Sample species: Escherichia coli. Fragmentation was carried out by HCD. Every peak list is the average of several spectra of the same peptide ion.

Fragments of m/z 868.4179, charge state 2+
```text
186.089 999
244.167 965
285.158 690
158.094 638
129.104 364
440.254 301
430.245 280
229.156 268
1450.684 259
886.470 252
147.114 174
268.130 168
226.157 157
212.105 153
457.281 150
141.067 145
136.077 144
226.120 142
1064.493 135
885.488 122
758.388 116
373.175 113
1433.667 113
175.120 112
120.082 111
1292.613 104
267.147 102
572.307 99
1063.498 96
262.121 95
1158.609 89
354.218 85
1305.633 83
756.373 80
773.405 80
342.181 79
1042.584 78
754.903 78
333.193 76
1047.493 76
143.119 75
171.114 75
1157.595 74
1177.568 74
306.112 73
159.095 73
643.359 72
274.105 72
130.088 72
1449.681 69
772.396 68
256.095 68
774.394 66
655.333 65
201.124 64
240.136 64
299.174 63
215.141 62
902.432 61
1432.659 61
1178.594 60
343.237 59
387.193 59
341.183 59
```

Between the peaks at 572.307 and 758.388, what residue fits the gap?
The separation is 186.081, consistent with tryptophan (W) at residue mass 186.079.

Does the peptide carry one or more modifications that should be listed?
Yes, the following: oxidation on Q9.

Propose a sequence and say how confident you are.
#1 NAVGTDLYQ[+15.9949]WDNVPK: near certain, 99%

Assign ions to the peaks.
129.104 = y1-H2O, 130.088 = y1-NH3, 136.077 = Y immonium, 143.119 = int AV-CO, 147.114 = y1, 158.094 = a2, 159.095 = W immonium, 171.114 = int AV, 186.089 = b2, 226.157 = y2-H2O, 244.167 = y2, 256.095 = int GTD-H2O, 267.147 = b3-H2O, 268.130 = b3-NH3, 274.105 = int GTD, 285.158 = b3, 342.181 = b4, 343.237 = y3, 373.175 = int VGTD, 387.193 = int GTDL, 440.254 = y4-NH3, 457.281 = y4, 572.307 = y5, 758.388 = y6, 1047.493 = y8-H2O, 1178.594 = y9

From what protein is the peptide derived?
Ferrienterobactin receptor (fepA, P05825), residues 568 to 582.

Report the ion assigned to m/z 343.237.
The identity of the m/z 343.237 peak is y3: the last 3 residues (VPK), charge 1+.

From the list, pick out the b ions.
b2, b3 and b4.